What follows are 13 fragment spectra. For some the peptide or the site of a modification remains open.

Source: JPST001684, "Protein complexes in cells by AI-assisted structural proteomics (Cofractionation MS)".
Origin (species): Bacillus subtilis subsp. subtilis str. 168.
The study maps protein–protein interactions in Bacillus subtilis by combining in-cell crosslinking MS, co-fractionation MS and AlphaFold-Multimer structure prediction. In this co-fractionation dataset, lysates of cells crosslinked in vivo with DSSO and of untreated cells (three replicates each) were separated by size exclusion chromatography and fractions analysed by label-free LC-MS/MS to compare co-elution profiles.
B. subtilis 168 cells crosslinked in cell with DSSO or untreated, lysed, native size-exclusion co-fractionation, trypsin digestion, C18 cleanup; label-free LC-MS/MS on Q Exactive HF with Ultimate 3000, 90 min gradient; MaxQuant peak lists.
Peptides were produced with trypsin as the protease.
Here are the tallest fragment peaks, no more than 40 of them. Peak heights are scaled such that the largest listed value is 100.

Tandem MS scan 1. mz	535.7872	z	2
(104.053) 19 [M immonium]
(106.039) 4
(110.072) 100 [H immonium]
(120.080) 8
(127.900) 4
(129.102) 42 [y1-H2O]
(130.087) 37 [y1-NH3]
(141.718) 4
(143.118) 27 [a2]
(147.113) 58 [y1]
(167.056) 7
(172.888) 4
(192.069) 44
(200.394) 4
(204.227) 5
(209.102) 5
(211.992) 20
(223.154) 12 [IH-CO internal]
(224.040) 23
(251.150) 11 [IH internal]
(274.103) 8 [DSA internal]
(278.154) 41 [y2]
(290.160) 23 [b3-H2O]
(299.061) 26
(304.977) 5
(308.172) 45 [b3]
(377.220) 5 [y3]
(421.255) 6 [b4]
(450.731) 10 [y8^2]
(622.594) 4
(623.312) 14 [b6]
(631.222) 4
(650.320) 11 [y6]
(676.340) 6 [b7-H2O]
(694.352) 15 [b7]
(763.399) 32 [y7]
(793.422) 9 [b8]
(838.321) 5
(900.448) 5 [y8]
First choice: GIHLDSAVMK
Chance of being right: 99%
Next best: -
Formula: C46H79N13O14S; Calculated monoisotopic mass: 1069.5590 Da; Error: +0.8 ppm; Share of listed intensity explained: 75%; Protein's organism: Bacillus subtilis; Order taken from the database: G1-I2, D5-S6

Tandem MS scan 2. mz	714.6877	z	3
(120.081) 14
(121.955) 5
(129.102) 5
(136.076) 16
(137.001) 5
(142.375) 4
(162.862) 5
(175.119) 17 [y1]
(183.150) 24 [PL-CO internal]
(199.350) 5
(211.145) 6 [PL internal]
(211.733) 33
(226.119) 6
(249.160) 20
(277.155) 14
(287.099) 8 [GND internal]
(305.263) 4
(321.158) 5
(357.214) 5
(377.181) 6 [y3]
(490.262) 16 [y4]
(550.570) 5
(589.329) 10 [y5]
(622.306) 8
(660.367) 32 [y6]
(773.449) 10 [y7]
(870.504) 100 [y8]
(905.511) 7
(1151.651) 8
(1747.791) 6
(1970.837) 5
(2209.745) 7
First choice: EGKDPLGSMGNDAPLAVLSDR
Chance of being right: 90%
Next best: -
Formula: C89H148N26O33S; Calculated monoisotopic mass: 2141.0423 Da; Error: -0.5 ppm; Share of listed intensity explained: 54%; Protein's organism: Bacillus subtilis; Order taken from the database: E1-A13, S19-D20

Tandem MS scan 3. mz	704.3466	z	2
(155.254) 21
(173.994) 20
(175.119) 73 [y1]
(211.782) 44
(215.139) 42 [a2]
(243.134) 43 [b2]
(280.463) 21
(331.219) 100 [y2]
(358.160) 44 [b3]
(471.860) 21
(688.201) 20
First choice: IEDYVVENDRR
Chance of being right: 90%
Next best: -
Formula: C59H94N18O22; Calculated monoisotopic mass: 1406.6790 Da; Error: -0.3 ppm; Share of listed intensity explained: 67%; Protein's organism: Bacillus subtilis; Order taken from the database: I1-E2, Y4-D9

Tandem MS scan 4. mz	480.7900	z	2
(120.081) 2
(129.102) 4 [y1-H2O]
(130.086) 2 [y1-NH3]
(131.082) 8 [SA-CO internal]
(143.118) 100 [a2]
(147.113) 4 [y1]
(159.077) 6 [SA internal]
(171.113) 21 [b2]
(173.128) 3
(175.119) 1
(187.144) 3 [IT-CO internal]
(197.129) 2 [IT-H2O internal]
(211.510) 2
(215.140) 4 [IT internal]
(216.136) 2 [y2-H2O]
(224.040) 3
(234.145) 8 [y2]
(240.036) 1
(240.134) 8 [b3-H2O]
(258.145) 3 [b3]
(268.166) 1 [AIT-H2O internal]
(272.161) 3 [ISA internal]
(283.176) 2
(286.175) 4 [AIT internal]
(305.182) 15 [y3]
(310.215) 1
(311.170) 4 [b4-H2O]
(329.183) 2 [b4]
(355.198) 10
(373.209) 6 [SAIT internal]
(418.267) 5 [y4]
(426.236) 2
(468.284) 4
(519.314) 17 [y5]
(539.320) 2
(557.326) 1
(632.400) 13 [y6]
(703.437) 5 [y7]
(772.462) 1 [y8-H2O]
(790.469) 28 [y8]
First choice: GISAITIASK
Chance of being right: 99%
Next best: -
Formula: C42H77N11O14; Calculated monoisotopic mass: 959.5651 Da; Error: +0.3 ppm; Share of listed intensity explained: 89%; Protein's organism: Bacillus subtilis; Order taken from the database: G1-I2

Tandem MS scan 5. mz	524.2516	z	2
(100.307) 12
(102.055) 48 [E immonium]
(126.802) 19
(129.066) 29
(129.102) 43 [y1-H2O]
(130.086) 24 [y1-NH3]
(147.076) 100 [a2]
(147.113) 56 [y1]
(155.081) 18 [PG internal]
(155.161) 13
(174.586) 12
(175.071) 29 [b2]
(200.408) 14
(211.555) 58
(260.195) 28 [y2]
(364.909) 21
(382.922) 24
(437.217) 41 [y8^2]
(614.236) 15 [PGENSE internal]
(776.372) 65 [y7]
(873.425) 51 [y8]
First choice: SSPGENSELK
Chance of being right: 90%
Next best: -
Formula: C42H70N12O19; Calculated monoisotopic mass: 1046.4880 Da; Error: +0.6 ppm; Share of listed intensity explained: 72%; Protein's organism: Bacillus subtilis; Order taken from the database: G4-E8

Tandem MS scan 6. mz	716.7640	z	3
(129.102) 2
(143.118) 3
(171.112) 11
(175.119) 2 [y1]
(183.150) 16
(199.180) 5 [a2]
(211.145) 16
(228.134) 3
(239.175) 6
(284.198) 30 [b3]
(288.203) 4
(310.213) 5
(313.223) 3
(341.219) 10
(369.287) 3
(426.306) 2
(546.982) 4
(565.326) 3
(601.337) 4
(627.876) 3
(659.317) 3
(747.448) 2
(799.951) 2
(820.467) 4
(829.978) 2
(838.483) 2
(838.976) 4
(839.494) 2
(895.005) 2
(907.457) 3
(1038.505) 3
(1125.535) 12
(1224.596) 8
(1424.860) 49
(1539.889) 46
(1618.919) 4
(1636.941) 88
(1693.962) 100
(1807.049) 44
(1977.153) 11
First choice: IIGIFIQTIGIRTKPHANR
Chance of being right: 60%
Next best: something else (40%)

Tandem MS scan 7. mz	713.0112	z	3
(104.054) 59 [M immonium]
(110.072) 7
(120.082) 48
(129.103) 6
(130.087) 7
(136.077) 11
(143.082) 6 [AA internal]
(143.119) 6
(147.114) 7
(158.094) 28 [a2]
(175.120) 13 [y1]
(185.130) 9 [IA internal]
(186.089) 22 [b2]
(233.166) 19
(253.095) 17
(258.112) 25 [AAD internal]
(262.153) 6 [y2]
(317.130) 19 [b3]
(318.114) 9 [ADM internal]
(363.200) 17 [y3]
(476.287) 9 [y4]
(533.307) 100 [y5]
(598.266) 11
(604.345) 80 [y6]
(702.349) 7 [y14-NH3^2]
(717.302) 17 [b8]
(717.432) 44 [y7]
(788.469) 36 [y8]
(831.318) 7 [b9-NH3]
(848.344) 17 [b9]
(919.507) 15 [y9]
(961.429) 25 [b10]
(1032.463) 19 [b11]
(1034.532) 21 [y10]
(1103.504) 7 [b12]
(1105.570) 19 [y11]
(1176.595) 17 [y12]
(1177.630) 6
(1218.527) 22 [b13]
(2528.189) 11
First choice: NAMGASNAMIAADMALAGITSR
Chance of being right: 99%
Next best: -
Formula: C86H149N27O30S3; Calculated monoisotopic mass: 2136.0126 Da; Error: -0.4 ppm; Share of listed intensity explained: 81%; Protein's organism: Bacillus subtilis; Order taken from the database: N1-A2, G4-A8

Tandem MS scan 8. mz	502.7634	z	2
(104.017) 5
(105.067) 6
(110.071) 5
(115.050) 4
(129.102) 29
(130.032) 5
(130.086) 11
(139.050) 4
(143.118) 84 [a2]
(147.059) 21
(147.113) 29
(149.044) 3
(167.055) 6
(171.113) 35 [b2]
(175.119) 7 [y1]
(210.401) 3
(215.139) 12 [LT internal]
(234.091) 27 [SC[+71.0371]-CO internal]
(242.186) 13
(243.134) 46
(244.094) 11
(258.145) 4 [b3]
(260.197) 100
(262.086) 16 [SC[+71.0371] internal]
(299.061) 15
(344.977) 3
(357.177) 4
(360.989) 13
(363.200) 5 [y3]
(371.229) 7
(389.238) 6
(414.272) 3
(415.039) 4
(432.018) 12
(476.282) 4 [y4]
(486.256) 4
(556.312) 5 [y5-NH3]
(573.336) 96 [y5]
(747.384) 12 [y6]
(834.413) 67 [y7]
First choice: AVSC[+71.0371]PLTSR
Chance of being right: 90%
Next best: -
Protein's organism: Bacillus subtilis

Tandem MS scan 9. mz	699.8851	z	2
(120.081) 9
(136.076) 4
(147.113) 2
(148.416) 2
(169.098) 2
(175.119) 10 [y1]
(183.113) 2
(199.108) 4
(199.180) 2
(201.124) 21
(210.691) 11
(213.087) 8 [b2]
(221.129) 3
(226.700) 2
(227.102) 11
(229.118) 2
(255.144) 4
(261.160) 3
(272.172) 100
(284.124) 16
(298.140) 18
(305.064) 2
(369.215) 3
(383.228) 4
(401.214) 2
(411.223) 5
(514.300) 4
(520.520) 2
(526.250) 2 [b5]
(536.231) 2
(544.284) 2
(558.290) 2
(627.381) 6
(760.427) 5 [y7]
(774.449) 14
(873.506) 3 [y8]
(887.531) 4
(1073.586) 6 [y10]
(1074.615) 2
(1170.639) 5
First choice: [-17.0265]-QTLAEITSNALVR
Chance of being right: 90%
Next best: -
Formula: C60H103N17O21; Calculated monoisotopic mass: 1397.7514 Da; Error: +3.0 ppm; Share of listed intensity explained: 11%; Protein's organism: Bacillus subtilis; Order taken from the database: Q1-T2, A4-E5, T7-V12

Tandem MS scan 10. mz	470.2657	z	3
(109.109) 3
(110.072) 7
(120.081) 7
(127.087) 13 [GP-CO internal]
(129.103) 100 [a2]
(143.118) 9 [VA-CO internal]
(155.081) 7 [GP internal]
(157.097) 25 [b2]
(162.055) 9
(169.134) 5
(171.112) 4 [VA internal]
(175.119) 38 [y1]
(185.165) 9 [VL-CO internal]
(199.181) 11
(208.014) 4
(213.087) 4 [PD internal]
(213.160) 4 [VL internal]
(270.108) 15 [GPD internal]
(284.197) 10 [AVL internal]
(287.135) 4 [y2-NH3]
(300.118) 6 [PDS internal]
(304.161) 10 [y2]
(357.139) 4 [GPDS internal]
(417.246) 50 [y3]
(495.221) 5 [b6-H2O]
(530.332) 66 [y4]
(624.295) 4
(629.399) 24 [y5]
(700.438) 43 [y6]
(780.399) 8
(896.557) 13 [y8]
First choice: GVGPDSPVAVLIER
Chance of being right: 99%
Next best: -
Formula: C62H105N17O20; Calculated monoisotopic mass: 1407.7722 Da; Error: +2.2 ppm; Share of listed intensity explained: 89%; Protein's organism: Bacillus subtilis; Order taken from the database: G1-V2, G3-S6, P7-V8

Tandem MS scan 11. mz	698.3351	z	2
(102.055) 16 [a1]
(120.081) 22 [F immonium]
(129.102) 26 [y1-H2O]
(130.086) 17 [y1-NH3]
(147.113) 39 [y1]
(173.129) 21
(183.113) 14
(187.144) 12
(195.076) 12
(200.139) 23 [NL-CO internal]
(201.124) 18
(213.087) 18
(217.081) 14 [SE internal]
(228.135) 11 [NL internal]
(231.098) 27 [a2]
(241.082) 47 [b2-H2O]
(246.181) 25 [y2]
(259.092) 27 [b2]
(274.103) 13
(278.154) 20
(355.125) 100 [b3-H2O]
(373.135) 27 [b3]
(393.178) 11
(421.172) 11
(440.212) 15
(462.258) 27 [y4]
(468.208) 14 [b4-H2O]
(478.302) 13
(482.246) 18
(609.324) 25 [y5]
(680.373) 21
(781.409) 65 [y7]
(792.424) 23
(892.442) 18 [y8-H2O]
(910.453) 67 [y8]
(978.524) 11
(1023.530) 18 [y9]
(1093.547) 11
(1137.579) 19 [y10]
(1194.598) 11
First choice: EENLETAFSEVK
Chance of being right: 99%
Next best: -
Formula: C60H94N14O24; Calculated monoisotopic mass: 1394.6565 Da; Error: -0.6 ppm; Share of listed intensity explained: 71%; Protein's organism: Bacillus subtilis; Order taken from the database: T6-A7, S9-E10

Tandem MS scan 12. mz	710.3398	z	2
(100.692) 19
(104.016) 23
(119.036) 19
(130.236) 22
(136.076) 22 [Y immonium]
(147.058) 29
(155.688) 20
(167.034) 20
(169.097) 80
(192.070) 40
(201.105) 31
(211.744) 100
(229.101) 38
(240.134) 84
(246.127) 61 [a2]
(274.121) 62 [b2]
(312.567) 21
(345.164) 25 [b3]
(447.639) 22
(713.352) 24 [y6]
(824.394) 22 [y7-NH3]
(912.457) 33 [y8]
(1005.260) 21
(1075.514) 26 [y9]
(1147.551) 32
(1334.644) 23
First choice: VC[+71.0371]AYAQGFAQYK
Chance of being right: 90%
Next best: -
Protein's organism: Bacillus subtilis

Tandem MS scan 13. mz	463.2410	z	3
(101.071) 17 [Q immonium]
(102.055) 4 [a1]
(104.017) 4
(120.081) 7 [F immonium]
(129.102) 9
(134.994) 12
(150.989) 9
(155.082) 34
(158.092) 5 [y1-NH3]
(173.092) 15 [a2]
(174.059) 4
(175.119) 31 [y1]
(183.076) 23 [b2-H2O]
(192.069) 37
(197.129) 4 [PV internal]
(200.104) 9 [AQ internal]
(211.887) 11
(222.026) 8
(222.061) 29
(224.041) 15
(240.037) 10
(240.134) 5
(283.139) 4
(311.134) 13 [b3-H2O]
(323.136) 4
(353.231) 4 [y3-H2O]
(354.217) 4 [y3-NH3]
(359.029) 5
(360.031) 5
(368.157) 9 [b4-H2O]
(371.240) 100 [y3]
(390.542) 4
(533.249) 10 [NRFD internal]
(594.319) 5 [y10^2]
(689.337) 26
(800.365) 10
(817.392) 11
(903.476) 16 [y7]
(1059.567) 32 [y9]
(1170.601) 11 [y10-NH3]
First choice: EAQGVNRFDPVR
Chance of being right: 90%
Next best: -
Formula: C59H94N20O19; Calculated monoisotopic mass: 1386.7004 Da; Error: +0.5 ppm; Share of listed intensity explained: 56%; Protein's organism: Bacillus subtilis; Order taken from the database: E1-A2, G4-V5, N6-D9, P10-V11